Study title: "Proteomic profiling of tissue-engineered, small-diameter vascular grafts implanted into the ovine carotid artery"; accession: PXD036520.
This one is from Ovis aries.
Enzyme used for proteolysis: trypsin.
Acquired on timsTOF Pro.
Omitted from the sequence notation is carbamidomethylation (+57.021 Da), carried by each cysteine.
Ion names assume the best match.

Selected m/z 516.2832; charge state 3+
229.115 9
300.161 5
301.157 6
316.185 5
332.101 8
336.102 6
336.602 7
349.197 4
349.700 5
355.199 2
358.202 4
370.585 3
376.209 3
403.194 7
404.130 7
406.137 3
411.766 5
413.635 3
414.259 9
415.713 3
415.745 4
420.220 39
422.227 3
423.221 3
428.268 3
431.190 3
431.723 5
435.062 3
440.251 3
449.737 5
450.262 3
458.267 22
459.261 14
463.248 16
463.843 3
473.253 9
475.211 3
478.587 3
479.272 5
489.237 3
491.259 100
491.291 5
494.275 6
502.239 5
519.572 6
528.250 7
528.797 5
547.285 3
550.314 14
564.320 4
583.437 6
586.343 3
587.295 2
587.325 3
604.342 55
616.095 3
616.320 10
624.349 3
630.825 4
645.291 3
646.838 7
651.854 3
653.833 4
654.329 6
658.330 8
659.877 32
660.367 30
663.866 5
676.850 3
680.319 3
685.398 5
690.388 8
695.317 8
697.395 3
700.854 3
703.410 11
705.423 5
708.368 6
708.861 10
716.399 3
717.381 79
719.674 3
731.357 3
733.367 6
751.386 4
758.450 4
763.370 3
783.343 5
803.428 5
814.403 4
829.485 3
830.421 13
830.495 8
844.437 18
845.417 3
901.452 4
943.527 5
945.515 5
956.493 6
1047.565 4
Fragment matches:
403.194 y4-NH3
420.220 y4
440.251 y12+++
463.248 b8-H2O++
473.253 y5-H2O
478.587 y13+++
491.259 y5
528.797 b9++
550.314 y10-NH3++
564.320 b10++
587.295 b5
604.342 y6
624.349 y11++
685.398 y7-H2O
703.410 y7
708.368 y13-H2O++
708.861 y13-NH3++
717.381 y13++
844.437 b7
943.527 y9-NH3
Assignment: IDAMREKVLASSAR, 99%
Modifications: none
Chemical formula: C64H115N21O21S
Precursor mass error: -1.3 ppm
Explained intensity: 47%
Backbone bonds with an ion: 8 of 13
Order taken from the database: M4-R5, E6-K7, S11-R14